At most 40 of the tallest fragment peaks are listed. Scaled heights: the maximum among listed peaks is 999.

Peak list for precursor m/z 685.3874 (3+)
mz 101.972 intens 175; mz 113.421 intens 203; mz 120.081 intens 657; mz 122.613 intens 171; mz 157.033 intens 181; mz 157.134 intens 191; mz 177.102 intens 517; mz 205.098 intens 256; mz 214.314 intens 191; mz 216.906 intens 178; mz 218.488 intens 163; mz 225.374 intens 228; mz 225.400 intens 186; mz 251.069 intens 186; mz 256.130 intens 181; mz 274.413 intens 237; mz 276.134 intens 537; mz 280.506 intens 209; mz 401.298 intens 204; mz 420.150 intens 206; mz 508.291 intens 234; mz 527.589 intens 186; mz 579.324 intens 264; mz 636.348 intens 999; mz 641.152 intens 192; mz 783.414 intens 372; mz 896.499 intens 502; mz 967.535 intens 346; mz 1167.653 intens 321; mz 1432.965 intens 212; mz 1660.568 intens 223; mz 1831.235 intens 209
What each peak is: 508.291 y4, 579.324 y5, 636.348 y6, 783.414 y7, 896.499 y8, 967.535 y9, 1167.653 y11, 205.098 b2, 276.134 b3, 177.102 a2, 120.081 F immonium
Top hit: GFAIGSAALVSLALFGAFVSR - high, 90%
PTMs: none
Chemical formula: C97H152N24O25
Monoisotopic mass: 2053.1360 Da
Bonds covered: 9 of 20
Measured neutral mass: 2053.140 Da
Order not fixed by the main ion series: G1-F2, I4-V10, S11-L12, F18-R21

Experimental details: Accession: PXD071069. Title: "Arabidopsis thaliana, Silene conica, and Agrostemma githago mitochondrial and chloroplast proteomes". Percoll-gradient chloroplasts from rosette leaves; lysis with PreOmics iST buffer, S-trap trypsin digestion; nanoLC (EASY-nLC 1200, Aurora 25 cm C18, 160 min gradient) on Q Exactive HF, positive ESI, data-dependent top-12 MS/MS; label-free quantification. Sample details: organism: Arabidopsis thaliana; strain: Col-0; material: purified chloroplasts from rosette leaves; time: about 9 weeks after sowing; medium: potting mix, short day (10 h light); extract: PreOmics iST lysis, S-trap tryptic digest. Proteolytic enzyme: trypsin. Acquisition: HCD on Q Exactive HF.